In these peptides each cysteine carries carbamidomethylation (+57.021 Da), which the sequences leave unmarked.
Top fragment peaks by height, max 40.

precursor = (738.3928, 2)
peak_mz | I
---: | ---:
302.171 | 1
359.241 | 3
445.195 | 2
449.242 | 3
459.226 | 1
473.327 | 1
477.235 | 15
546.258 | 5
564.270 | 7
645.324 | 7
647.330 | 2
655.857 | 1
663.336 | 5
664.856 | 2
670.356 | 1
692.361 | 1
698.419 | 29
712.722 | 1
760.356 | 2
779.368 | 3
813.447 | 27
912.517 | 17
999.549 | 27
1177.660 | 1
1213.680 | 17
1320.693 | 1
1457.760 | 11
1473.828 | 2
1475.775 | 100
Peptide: FDK[+86.0368]SVDPEIIAR, 90%
Modified residues: hydroxyisobutyrylation on K3 | Theoretical neutral mass: 1474.7668 Da | Precursor error: +2.9 ppm | Cleavages seen: 7 of 11 | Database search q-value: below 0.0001 | Residues the ladder does not order: P7-I9, I10-R12
Peak annotations:
* 1475.775 = precursor
* 698.419 = y6
* 813.447 = y7
* 999.549 = y9
* 912.517 = y8
* 1213.680 = y10
* 477.235 = b3
* 564.270 = b4
* 645.324 = b5-H2O
* 663.336 = b5
* 546.258 = b4-H2O
* 359.241 = y3
* 449.242 = a3
* 664.856 = y11(2+)
* 760.356 = b6-H2O
* 459.226 = b3-H2O
* 655.857 = y11-H2O(2+)
* 302.171 = K[+86.0368]S internal

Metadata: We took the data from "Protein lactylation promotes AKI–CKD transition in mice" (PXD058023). The sample material stems from Mus musculus. The sample: material: kidney. Digestion of the proteins employed trypsin. Tandem mass spectra were obtained on timsTOF Pro. Peaks come from MaxQuant's processed lists, in which most multiply charged fragments are given as 1+.